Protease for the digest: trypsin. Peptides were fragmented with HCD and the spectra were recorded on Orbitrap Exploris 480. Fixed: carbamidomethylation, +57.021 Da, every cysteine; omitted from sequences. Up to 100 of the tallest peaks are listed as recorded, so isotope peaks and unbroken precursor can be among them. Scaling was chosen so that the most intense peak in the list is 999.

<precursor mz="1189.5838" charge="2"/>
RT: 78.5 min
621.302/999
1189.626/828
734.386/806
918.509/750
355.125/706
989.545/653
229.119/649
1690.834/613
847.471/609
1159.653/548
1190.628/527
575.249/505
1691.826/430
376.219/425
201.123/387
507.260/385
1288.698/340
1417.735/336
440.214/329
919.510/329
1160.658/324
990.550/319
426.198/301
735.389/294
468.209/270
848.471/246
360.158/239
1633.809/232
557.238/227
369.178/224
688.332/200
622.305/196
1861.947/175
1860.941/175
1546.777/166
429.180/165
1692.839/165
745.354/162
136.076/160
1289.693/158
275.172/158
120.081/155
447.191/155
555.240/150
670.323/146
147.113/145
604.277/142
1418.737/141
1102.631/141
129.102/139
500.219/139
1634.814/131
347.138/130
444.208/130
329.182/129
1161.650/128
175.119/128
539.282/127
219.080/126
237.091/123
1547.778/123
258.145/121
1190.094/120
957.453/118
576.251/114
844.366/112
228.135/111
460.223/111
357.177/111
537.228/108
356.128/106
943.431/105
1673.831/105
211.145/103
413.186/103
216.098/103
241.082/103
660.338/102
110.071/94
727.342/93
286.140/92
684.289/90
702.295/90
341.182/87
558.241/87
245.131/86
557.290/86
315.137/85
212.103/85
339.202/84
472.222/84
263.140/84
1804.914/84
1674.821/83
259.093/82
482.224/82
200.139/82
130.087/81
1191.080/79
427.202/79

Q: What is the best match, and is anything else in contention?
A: DLMSAGLGSEEEGLAALLNMTQK
Probability: 0.99

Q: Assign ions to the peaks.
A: 147.113: y1, 275.172: y2, 376.219: y3, 507.260: y4, 621.302: y5, 734.386: y6, 847.471: y7, 918.509: y8, 989.545: y9, 1102.631: y10, 1159.653: y11, 1288.698: y12, 1417.735: y13, 1546.777: y14, 1633.809: y15, 1690.834: y16, 1860.941: y18, 229.119: b2, 360.158: b3, 447.191: b4, 575.249: b6, 688.332: b7, 745.354: b8, 129.102: y1-H2O, 130.087: y1-NH3, 258.145: y2-NH3, 604.277: y5-NH3, 429.180: b4-H2O, 500.219: b5-H2O, 557.238: b6-H2O, 670.323: b7-H2O, 727.342: b8-H2O, 201.123: a2, 660.338: a7, 200.139: internal LN-CO, 216.098: internal SAG, 219.080: internal MS, 228.135: internal LN, 241.082: internal EE-H2O, 245.131: internal LM, 259.093: internal EE, 329.182: internal SAGL, 347.138: internal NMT, 460.223: internal LNMT, 558.241: b6-H2O 13C, 576.251: b6 13C, 622.305: y5 13C, 735.389: y6 13C, 848.471: y7 13C, 919.510: y8 13C, 990.550: y9 13C, 1160.658: y11 13C, 1289.693: y12 13C, 1418.737: y13 13C, 1547.778: y14 13C, 1634.814: y15 13C, 1691.826: y16 13C, 1692.839: y16 13C2, 1861.947: y18 13C

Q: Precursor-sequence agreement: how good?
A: The expected m/z is 1189.5825, making the error +1.1 ppm.

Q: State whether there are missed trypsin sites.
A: No, none.

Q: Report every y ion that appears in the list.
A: y1, y2, y3, y4, y5, y6, y7, y8, y9, y10, y11, y12, y13, y14, y15, y16 and y18.

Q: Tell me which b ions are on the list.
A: b2, b3, b4, b6, b7 and b8.